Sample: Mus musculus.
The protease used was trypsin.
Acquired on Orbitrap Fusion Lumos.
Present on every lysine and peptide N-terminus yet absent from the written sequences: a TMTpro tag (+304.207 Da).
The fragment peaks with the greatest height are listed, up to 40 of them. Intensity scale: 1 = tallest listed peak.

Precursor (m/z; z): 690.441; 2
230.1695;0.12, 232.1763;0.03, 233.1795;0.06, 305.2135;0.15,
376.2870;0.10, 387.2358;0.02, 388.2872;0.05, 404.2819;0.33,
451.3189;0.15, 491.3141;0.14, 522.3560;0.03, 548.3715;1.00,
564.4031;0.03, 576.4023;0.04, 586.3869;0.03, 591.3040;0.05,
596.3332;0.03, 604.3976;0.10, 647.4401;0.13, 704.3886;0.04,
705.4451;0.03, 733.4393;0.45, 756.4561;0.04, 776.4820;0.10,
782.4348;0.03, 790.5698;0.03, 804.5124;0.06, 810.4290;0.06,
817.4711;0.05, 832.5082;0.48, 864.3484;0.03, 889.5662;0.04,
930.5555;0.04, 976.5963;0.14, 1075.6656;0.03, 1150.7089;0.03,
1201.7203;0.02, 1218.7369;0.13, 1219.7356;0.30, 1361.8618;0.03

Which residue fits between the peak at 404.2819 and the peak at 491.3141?
The gap amounts to 87.0322; the matching residue is serine (S) at residue mass 87.0320.

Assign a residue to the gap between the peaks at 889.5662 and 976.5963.
Measured gap 87.0301 versus residue mass 87.0320: a match to serine (S).

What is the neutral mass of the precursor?
A neutral mass of 1378.867 Da follows from (m/z − 1.00728) × 2.

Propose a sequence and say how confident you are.
VSIEVPK
Confidence: 99%

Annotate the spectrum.
  548.3715 y2
  832.5082 b5
  733.4393 b4
  404.2819 b1
  451.3189 y1
  305.2135 whole tag
  976.5963 y6
  491.3141 b2
  647.4401 y3
  604.3976 b3
  376.2870 a1
  776.4820 y4
  804.5124 a5
  889.5662 y5
  576.4023 a3
  705.4451 a4
  586.3869 b3-H2O